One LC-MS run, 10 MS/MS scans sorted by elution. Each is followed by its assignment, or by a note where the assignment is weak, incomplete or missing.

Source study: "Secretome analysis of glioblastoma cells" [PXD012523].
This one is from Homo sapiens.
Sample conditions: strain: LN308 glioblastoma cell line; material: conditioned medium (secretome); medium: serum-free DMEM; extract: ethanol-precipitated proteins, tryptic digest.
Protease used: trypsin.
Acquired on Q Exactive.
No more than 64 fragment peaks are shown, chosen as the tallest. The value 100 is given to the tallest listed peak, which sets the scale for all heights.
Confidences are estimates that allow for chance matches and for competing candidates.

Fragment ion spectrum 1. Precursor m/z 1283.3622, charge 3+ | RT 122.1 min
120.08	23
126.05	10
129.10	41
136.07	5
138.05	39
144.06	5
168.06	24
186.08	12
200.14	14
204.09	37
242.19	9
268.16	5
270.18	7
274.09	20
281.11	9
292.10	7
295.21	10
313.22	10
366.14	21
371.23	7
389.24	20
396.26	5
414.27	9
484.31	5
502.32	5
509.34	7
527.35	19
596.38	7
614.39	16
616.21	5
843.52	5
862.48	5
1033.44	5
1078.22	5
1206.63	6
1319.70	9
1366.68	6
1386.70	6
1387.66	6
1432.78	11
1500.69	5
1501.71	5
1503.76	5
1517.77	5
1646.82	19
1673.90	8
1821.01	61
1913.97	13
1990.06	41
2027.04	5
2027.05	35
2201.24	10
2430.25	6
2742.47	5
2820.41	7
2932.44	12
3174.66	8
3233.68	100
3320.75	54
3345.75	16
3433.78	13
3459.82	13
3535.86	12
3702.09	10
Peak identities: y3 389.24; y4 502.32; y7 843.52; y15^2 862.48; y16 1821.01; y20 2201.24; y30 3233.68; y31 3320.75; y32 3433.78; b2 200.14; b3 313.22; b4 414.27; b5 527.35; b6 614.39; b16 1646.82; b19 1913.97; b20 2027.05; b27 2742.47; b32 3345.75; y3-H2O 371.23; y4-H2O 484.31; b3-H2O 295.21; b4-H2O 396.26; b5-H2O 509.34; b6-H2O 596.38; internal-KL 242.19; internal-PGI 268.16; imm. F 120.08; imm. Y 136.07
Likeliest peptide: AKLTISPDYAYGATGHPGIIPPHATLVFDVELLKLE with an M+1 precursor (fairly high, 90%)
Residues whose order the peaks leave open: A1-K2, P7-H16, P17-I19, P22-V27, F28-D29, V30-L32, K34-E36

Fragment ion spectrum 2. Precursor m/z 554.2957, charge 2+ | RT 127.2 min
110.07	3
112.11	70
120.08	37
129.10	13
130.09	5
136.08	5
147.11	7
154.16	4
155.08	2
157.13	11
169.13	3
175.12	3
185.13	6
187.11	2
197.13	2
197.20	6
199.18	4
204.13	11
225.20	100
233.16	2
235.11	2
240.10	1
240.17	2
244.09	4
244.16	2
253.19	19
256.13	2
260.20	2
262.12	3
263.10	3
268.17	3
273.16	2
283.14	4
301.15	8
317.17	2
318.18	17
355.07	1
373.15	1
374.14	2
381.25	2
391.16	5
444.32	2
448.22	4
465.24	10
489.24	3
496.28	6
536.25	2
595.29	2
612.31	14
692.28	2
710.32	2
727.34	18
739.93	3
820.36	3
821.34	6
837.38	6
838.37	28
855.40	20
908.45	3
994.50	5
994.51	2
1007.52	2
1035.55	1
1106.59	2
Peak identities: y1 147.11; y2 204.13; y3 318.18; y4 465.24; y5 612.31; y6 727.34; y7 855.40; b2 253.19; b3 381.25; b4 496.28; y1-H2O 129.10; y1-NH3 130.09; y2-NH3 187.11; y3-NH3 301.15; y4-NH3 448.22; y5-NH3 595.29; y7-H2O 837.38; y7-NH3 838.37; a1 112.11; a2 225.20; internal-DF-CO 235.11; internal-QD 244.09; internal-FN 262.12; internal-DF 263.10; internal-QDF 391.16; imm. F 120.08
Likeliest peptide: (+26)-LLQDFFNGK (medium, 70%)

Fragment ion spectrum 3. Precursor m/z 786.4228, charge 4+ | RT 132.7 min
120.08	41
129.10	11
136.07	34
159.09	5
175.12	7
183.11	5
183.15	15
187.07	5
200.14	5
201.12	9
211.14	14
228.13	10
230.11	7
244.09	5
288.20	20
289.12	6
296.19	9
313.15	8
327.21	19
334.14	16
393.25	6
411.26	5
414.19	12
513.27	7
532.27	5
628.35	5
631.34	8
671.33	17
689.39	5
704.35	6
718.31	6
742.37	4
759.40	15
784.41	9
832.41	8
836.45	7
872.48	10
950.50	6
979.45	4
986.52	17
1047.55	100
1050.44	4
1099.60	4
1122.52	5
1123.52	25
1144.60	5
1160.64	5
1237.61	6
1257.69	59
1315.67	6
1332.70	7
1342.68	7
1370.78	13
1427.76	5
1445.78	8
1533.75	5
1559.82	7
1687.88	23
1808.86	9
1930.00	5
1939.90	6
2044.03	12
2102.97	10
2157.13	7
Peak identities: y1 175.12; y2 288.20; y4 532.27; y5 631.34; y6 759.40; y7 872.48; y8 986.52; y9 1099.60; y11 1342.68; b2 327.21; b5 628.35; b11 1332.70; b12 1445.78; b13 1559.82; b14 1687.88; b16 1930.00; b17 2044.03; b18 2157.13; y6-NH3 742.37; b11-NH3 1315.67; b12-H2O 1427.76; imm. F 120.08
Likeliest peptide: (cam)-RIPGFKFDNSLINQIENLNIQVEDIR (medium, 70%)

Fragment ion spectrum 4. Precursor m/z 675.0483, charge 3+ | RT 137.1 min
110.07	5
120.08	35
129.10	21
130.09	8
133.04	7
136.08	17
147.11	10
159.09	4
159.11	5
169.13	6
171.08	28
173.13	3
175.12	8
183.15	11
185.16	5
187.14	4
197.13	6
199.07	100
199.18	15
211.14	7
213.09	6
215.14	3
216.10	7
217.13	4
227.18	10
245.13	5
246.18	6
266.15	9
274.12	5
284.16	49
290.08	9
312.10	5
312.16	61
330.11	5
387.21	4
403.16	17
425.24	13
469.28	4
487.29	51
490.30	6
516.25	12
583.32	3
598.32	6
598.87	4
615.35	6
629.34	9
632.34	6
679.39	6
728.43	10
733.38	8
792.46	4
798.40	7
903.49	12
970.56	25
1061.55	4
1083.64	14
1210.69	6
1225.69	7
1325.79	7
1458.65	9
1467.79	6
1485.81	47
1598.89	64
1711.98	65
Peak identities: y1 147.11; y2 246.18; y5 487.29; y6 615.35; y7 728.43; y9 970.56; y10 1083.64; y11^2 598.87; y12 1325.79; y13 1485.81; y14 1598.89; y15 1711.98; b2 199.07; b3 312.16; b4 425.24; y1-H2O 129.10; y1-NH3 130.09; y5-H2O 469.28; y6-NH3 598.32; y13-H2O 1467.79; a2 171.08; a3 284.16; internal-II-CO 199.18; internal-II 227.18; internal-LC(cam) 274.12; internal-C(cam)E 290.08; internal-ILC(cam) 387.21; internal-LC(cam)E 403.16; internal-ILC(cam)E 516.25; imm. C(cam) 133.04
Likeliest peptide: (+26)-DGIILC(cam)ELINKLQPGSVK (fairly high, 85%)
Residues whose order the peaks leave open: D1-G2, N10-K11, P14-S16

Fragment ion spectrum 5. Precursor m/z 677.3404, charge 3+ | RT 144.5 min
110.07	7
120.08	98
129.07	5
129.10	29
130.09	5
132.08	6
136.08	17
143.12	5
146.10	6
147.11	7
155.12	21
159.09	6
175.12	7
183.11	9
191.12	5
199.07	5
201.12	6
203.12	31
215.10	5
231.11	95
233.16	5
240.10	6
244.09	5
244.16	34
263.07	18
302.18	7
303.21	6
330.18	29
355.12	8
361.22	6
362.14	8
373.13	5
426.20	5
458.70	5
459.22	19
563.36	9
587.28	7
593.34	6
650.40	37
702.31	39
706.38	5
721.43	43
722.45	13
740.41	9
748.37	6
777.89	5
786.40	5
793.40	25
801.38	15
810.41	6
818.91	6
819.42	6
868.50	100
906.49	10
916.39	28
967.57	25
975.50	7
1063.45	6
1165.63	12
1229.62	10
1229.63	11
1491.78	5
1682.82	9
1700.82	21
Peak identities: y1 147.11; y2 303.21; y4 563.36; y5 650.40; y6 721.43; y6^2 361.22; y7 868.50; y8 967.57; y10 1229.63; y13^2 786.40; y14 1700.82; b2 231.11; b3 330.18; b4 459.22; b5 587.28; b6 702.31; b7 801.38; b8 916.39; b9 1063.45; y1-H2O 129.10; y1-NH3 130.09; y10-CH4SO 1165.63; y13-NH3^2 777.89; y14-H2O 1682.82; a1 146.10; a2 203.12; a3 302.18; internal-DV 215.10; internal-QD 244.09; internal-DM(ox) 263.07; internal-EQD-H2O 355.12; internal-VDM(ox) 362.14; internal-EQD 373.13; imm. F 120.08
Likeliest peptide: (+26)-FGVEQDVDM(ox)VFASFIRK (fairly high, 90%)
Residues whose order the peaks leave open: F1-G2, F14-I15

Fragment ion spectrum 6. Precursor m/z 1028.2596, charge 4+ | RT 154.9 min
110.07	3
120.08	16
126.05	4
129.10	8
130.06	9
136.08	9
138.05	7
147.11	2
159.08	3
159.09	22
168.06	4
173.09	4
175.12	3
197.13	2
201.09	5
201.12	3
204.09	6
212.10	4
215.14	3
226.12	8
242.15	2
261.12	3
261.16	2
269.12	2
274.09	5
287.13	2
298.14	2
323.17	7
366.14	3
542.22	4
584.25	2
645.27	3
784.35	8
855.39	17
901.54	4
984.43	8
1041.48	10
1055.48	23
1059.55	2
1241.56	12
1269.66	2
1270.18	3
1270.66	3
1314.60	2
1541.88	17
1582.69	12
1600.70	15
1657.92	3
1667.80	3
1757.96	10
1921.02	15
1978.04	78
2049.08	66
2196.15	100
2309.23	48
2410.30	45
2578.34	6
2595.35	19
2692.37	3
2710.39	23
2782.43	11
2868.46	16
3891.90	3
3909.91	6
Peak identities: y1 175.12; y13 1541.88; y15 1757.96; y16 1921.02; y17 1978.04; y18 2049.08; y19 2196.15; y20 2309.23; y21 2410.30; y22^2 1269.66; y23 2595.35; y24 2710.39; y26 2868.46; b2 201.09; b3 298.14; b9 984.43; b10 1055.48; b11 1241.56; y23-NH3 2578.34; y24-H2O 2692.37; y35-NH3 3891.90; a2 173.09; internal-SA 159.08; internal-TL-H2O 197.13; internal-SL 201.12; internal-TL 215.14; internal-PQ 226.12; internal-LF 261.16; internal-GQT-H2O 269.12; internal-GQT 287.13; internal-PPQ 323.17; imm. F 120.08; imm. Y 136.08; imm. W 159.09
Likeliest peptide: AEPPQC(cam)TSLAWSADGQTLFAGYTDNLVRVWQVTIGTR with an M+1 precursor (fairly high, 90%)
Residues whose order the peaks leave open: A1-E2, P4-L9, S12-A13, T23-D24, N25-T36

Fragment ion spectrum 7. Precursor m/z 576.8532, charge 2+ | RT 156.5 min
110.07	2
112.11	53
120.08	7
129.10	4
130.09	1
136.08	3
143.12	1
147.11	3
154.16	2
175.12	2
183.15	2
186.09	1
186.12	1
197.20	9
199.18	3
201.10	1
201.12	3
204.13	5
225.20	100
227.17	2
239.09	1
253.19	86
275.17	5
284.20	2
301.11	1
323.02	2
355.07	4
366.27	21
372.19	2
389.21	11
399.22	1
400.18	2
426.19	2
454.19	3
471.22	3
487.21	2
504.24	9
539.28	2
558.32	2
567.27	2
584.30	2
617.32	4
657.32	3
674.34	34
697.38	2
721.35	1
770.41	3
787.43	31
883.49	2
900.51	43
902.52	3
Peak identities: y1 147.11; y2 204.13; y3 275.17; y4 389.21; y5 504.24; y6 617.32; y7 674.34; y8 787.43; y9 900.51; b2 253.19; b3 366.27; y1-H2O 129.10; y1-NH3 130.09; y2-H2O 186.12; y4-NH3 372.19; y5-NH3 487.21; y7-NH3 657.32; y8-NH3 770.41; y9-NH3 883.49; a1 112.11; a2 225.20; internal-NA 186.09; internal-LL-CO 199.18; internal-LL 227.17; internal-LLG 284.20; internal-DNA 301.11; internal-LGLD 399.22; internal-GLDN 400.18
Likeliest peptide: (+26)-ILLLGLDNAGK (low, 45%); alternatively (+26)-ILILGLDNAGK (low, 45%)
I/L variants: identical fragment masses.

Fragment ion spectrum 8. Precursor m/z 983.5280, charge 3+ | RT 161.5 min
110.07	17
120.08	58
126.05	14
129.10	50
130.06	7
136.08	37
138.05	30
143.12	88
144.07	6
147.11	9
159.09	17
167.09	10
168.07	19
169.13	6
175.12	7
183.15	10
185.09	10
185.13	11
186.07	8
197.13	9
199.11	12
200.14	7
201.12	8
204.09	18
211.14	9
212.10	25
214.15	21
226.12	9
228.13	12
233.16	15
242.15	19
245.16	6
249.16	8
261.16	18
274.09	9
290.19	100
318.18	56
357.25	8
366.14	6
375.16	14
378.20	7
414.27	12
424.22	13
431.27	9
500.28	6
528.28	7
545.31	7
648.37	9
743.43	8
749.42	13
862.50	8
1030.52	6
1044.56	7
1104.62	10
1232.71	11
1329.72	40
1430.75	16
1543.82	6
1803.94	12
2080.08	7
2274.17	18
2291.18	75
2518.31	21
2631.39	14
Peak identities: y1 147.11; y3 357.25; y4 414.27; y6 648.37; y7 749.42; y8 862.50; y10 1104.62; y11 1232.71; y16 1803.94; y18 2080.08; y20 2291.18; y23 2518.31; y24 2631.39; b2 318.18; b3 431.27; b5 545.31; y1-H2O 129.10; y20-NH3 2274.17; a1 143.12; a2 290.19; internal-LP-CO 183.15; internal-LN-CO 200.14; internal-LP 211.14; internal-PN 212.10; internal-LN 228.13; internal-FI-CO 233.16; internal-FI 261.16; internal-PNY 375.16; imm. F 120.08; imm. Y 136.08
Likeliest peptide: (cam)-LFIGGLPNYLNDDQVKELLTSFGPLK (low, 60%)

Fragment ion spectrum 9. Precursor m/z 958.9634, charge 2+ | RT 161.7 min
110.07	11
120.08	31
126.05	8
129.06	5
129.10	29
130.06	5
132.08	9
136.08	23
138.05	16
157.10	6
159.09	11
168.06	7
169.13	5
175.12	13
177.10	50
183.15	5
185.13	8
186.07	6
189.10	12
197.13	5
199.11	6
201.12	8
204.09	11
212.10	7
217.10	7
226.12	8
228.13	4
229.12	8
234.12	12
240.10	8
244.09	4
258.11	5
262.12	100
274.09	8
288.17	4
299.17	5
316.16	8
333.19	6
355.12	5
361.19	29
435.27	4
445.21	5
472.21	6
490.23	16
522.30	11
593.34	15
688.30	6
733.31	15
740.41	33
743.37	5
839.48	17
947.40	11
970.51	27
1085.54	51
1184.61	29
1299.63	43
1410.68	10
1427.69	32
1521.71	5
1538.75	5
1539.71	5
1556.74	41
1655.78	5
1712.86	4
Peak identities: y1 175.12; y3 435.27; y4 522.30; y5 593.34; y6 740.41; y7 839.48; y8 970.51; y9 1085.54; y10 1184.61; y11 1299.63; y12 1427.69; y13 1556.74; b2 262.12; b3 361.19; b4 490.23; b6 733.31; b8 947.40; y13-NH3 1539.71; a1 177.10; a2 234.12; a3 333.19; internal-GV-CO 129.10; internal-GV 157.10; internal-VE-CO 201.12; internal-VE 229.12; internal-EQ-H2O 240.10; internal-QD 244.09; internal-EQ 258.11; internal-VDMV 445.21; internal-VEQD 472.21; imm. F 120.08
Likeliest peptide: (cam)-FGVEQDVDMVFASFIR (medium, 75%)

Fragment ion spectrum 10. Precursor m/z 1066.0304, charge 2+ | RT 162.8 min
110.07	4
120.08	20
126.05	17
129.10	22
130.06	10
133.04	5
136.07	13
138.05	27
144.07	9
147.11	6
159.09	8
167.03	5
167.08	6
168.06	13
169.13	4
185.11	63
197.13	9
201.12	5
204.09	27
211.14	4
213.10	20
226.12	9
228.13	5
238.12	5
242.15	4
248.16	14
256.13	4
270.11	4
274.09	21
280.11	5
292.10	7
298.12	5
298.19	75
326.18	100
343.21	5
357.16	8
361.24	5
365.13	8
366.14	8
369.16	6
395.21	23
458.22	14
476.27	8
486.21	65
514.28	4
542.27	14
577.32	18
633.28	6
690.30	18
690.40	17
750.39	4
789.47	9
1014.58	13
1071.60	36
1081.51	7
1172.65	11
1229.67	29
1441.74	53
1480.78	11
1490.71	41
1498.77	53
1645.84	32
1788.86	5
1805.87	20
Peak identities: y1 147.11; y2 248.16; y3 361.24; y4 476.27; y5 577.32; y6 690.40; y9 1014.58; y10 1071.60; y11 1172.65; y12 1229.67; y14 1441.74; y15 1498.77; y16 1645.84; y17 1805.87; b2 326.18; b3 486.21; b4 633.28; b5 690.30; y1-H2O 129.10; a2 298.19; a3 458.22; internal-NI 228.13; internal-TGP-H2O 238.12; internal-TGP 256.13; internal-GPD 270.11; internal-C(cam)FG 365.13; imm. F 120.08; imm. C(cam) 133.04; imm. W 159.09
Likeliest peptide: (+26)-IWC(cam)FGPDGTGPNILTDITK (medium, 80%)